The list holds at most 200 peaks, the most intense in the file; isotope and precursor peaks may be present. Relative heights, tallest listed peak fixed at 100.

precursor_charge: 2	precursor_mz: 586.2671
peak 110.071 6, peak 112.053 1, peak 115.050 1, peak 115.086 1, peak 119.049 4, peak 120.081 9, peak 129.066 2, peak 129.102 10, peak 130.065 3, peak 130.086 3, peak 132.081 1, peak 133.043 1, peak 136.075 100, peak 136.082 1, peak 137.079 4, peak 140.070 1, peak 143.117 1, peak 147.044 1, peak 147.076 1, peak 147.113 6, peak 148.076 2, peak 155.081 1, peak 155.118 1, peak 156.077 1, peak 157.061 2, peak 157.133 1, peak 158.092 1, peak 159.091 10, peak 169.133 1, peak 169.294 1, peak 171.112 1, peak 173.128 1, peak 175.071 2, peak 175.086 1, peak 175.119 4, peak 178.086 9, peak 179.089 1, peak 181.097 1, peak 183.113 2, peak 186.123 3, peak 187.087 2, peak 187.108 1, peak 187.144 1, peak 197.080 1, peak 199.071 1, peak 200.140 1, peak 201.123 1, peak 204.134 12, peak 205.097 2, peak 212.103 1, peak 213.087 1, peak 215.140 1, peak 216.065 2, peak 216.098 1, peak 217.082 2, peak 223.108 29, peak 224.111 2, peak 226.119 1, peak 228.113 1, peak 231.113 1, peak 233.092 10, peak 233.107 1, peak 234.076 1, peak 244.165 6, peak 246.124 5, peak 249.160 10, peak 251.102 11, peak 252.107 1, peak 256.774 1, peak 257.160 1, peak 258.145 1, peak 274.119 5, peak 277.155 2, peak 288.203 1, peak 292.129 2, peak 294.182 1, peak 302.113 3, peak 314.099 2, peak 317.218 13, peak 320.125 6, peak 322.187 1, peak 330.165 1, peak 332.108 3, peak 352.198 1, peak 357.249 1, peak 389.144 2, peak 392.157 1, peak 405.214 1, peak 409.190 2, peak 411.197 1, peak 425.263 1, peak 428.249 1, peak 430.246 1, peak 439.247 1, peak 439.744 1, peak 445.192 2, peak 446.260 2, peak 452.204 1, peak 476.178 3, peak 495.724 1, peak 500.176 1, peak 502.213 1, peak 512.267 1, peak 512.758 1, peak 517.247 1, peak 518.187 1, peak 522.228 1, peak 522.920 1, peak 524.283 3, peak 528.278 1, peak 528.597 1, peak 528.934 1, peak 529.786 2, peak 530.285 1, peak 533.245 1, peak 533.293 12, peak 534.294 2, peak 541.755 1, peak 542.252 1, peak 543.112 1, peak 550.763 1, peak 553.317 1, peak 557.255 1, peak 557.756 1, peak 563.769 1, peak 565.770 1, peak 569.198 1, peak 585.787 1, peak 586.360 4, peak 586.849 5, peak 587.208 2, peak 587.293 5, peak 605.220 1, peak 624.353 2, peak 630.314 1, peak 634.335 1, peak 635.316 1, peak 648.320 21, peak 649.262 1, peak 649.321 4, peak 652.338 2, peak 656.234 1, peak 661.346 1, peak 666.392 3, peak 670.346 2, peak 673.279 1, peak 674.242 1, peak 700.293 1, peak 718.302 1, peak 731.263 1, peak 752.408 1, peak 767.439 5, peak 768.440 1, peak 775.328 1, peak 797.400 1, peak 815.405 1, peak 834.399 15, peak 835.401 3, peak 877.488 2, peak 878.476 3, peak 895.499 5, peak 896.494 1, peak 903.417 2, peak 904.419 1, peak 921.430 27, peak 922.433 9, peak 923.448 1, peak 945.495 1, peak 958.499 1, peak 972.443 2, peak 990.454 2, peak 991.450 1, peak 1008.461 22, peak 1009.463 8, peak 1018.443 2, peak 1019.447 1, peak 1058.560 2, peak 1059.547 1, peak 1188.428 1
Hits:
1) YSSWDSELGK, very strong
PTMs: none
Error: +0.3 ppm
Explained intensity: 66%
Bond coverage: 9 of 9
Marked peaks:
- y1-H2O, 129.102
- y1-NH3, 130.086
- immonium Y, 136.075
- immonium Y iso1, 137.079
- int. LG-CO, 143.117
- int. SS-CO, 147.076
- y1, 147.113
- int. SS-H2O, 157.061
- immonium W, 159.091
- int. LG, 171.112
- int. SS, 175.071
- y2-H2O, 186.123
- y2-NH3, 187.108
- int. SE-H2O, 199.071
- y2, 204.134
- int. SE, 217.082
- a2, 223.108
- a2 iso1, 224.111
- b2-H2O, 233.092
- int. SW-CO, 246.124
- b2, 251.102
- b2 iso1, 252.107
- y5-H2O++, 258.145
- int. SW, 274.119
- int. WD, 302.113
- int. DSE-H2O, 314.099
- y3, 317.218
- b3-H2O, 320.125
- int. SEL, 330.165
- int. DSE, 332.108
- int. SWD, 389.144
- y7-NH3++, 409.190
- y4-H2O, 428.249
- int. DSEL, 445.192
- y4, 446.260
- int. SSWD, 476.178
- y9-H2O++, 495.724
- int. WDSE, 518.187
- y5, 533.293
- y5 iso1, 534.294
- y6-H2O, 630.314
- y6, 648.320
- y6 iso1, 649.321
- y7, 834.399
- y7 iso1, 835.401
- y8-H2O, 903.417
- y8-H2O iso1, 904.419
- y8, 921.430
- y8 iso1, 922.433
- y9-H2O, 990.454
- y9-H2O iso1, 991.450
- y9, 1008.461
- y9 iso1, 1009.463

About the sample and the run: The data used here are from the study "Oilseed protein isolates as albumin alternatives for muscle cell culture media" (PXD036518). Alkaline extraction (pH 12.5), acid precipitation (pH 4.5), resolubilization at pH 7.2, 3 kDa ultrafiltration; DTT/IAA, S-trap trypsin digestion; nanoLC C18 100-min gradient, Orbitrap Exploris 480 DDA. Sample details: organism: Brassica napus; material: rapeseed protein isolate; extract: alkaline extraction, acid precipitation, soluble at pH 7.2, ultrafiltration 3 kDa. The peptides come from proteins digested with trypsin. Instrument and fragmentation method: Orbitrap Exploris 480, HCD.